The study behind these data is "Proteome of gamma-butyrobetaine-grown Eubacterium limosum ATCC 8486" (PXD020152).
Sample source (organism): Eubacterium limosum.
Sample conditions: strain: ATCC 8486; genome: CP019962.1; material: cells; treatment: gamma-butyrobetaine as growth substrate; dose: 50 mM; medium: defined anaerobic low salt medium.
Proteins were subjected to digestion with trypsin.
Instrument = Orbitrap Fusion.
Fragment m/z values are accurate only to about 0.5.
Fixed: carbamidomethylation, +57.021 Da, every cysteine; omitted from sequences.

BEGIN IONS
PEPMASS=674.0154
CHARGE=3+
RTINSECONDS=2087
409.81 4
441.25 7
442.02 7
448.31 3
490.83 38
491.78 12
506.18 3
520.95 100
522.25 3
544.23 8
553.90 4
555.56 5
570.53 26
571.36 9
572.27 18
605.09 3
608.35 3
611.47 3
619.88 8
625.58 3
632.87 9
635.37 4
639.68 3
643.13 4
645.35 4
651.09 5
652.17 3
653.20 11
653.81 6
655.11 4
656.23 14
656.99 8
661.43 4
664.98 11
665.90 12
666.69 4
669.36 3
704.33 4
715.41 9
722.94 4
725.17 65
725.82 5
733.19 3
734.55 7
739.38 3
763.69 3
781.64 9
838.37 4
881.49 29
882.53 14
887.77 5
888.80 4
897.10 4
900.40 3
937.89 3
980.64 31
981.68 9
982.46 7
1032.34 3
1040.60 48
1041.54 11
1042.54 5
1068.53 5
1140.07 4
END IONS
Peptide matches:
1. MDPEVPLVVPEVNPEDLK	fairly confident, 90%
PTMs: none; Chemical formula: C90H146N20O30S; Monoisotopic mass: 2019.0234 Da; Matched intensity: 63%; Bonds covered: 6 of 17; Protein: Aspartate-semialdehyde dehydrogenase (asd, A0ABT5UM82); Species: Eubacterium limosum; Precursor neutral mass: 2019.024 Da; Order taken from the database: M1-V5, P10-V12, N13-K18
Peak labels:
715.41: y6
1040.60: y9
520.95: y9^2
570.53: y10^2
619.88: y11^2
725.17: y13^2
572.27: b5
669.36: b6
881.49: b8
980.64: b9
490.83: b9^2
653.20: b12^2
544.23: a5
882.53: b8+i
981.68: b9+i
1041.54: y9+i